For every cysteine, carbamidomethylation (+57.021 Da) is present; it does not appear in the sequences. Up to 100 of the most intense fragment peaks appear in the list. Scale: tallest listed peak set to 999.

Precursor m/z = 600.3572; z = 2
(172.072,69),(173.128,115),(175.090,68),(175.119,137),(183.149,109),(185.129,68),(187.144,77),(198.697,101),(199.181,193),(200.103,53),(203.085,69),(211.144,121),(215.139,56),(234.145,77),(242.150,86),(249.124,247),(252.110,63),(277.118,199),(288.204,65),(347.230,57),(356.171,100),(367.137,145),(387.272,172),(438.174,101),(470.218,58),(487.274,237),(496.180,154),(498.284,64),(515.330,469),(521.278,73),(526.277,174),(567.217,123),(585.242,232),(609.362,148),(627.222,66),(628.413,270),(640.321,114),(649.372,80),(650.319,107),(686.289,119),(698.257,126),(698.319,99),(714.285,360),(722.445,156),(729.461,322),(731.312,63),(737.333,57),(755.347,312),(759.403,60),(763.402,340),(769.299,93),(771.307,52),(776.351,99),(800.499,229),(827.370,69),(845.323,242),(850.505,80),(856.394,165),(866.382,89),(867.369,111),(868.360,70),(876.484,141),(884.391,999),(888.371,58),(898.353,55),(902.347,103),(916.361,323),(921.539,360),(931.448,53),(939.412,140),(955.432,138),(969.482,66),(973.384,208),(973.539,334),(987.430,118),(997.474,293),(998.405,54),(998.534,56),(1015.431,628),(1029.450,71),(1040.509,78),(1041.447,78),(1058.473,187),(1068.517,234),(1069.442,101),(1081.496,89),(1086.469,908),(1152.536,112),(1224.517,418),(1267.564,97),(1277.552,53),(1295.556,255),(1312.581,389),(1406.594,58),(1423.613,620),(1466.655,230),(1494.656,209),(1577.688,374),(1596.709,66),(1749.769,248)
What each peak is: 521.278 [y4], 650.319 [y5], 763.402 [y6], 876.484 [y7], 973.539 [y8], 487.274 [y8++], 199.181 [a2]
Putative peptide: ILPLIETLCK (0.90)
Chemical formula: C55H98N12O15S
Precursor mass error: +0.3 ppm
Explained intensity: 8%
Backbone bonds with an ion: 5 of 9
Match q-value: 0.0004
Looks chimeric with: FEAQIYVLSK/2 at m/z 599.33, with 234.145 [y2], 277.118 [b2], 347.230 [y3], 609.362 [y5], 722.445 [y6], 850.505 [y7], 921.539 [y8]

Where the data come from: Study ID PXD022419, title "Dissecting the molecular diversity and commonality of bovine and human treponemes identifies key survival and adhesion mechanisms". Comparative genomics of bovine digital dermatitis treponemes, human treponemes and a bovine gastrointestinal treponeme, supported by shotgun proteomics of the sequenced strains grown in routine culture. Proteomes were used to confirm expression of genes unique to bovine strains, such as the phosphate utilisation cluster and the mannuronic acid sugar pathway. Sample conditions: organism: Treponema phagedenis; material: cell pellet. Digestion protease: trypsin. Instrument: Q Exactive.